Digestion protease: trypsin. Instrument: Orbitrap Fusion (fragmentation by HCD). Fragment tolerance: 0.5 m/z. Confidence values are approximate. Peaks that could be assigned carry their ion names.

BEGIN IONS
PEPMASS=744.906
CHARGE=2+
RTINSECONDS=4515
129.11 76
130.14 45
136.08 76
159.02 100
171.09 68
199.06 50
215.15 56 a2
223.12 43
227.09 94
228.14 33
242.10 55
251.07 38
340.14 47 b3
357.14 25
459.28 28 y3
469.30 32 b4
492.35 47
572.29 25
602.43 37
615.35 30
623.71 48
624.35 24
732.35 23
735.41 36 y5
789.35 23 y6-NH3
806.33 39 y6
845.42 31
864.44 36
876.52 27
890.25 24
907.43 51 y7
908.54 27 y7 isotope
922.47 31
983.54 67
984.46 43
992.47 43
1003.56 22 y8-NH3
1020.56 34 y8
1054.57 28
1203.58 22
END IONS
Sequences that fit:
1. ELPELTAEFIK(carb)R: 90%
Share of listed intensity explained: 24%
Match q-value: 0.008
Measured neutral mass: 1487.797 Da
Order not fixed by the main ion series: E1-P3, E8-F9, I10-R12